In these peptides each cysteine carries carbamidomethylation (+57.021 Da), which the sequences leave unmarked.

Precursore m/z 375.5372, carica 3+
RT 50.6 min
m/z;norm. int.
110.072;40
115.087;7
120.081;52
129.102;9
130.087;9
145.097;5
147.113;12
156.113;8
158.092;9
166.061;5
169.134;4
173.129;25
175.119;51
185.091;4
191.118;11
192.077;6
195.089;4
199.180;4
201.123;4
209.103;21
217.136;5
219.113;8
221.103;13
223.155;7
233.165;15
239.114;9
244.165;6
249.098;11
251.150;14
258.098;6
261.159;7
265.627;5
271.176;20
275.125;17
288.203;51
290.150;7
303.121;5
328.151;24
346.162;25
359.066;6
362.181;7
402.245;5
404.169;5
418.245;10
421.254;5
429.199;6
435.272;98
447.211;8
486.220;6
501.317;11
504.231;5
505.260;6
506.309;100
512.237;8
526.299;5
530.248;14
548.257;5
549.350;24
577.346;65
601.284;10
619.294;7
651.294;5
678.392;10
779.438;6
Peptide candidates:
* AHHTTAAFIR (prob. 99%)
Mods: none | Molecular formula: C50H77N17O13 | Monoisotopic mass: 1123.5887 Da | Precursor mass error: +1.0 ppm | Cleavages seen: 8 of 9 | Protein: 26S proteasome regulatory subunit 6B (PSMC4, P43686) | Protein's organism: Homo sapiens | Observed mass: 1123.590 Da | Order not fixed by the main ion series: A1-H2
Assigned peaks: 110.072 immonium H | 120.081 immonium F | 158.092 y1-NH3+ | 175.119 y1+ | 191.118 internal AF-CO | 209.103 b2+ | 219.113 internal AF | 221.103 internal HT-H2O | 233.165 internal FI-CO | 239.114 internal HT | 261.159 internal FI | 265.627 b5-H2O++ | 271.176 y2-NH3+ | 275.125 internal HH | 288.203 y2+ | 290.150 internal AAF | 328.151 b3-H2O+ | 346.162 b3+ | 418.245 y3-NH3+ | 429.199 b4-H2O+ | 435.272 y3+ | 447.211 b4+ | 506.309 y4+ | 530.248 b5-H2O+ | 548.257 b5+ | 577.346 y5+ | 601.284 b6-H2O+ | 619.294 b6+ | 678.392 y6+ | 779.438 y7+

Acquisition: The biological material was derived from Homo sapiens. Conditions of this sample: strain: HEK293T; material: cells; method: Q Exactive, data-dependent MS/MS. Method used for fragmentation: HCD.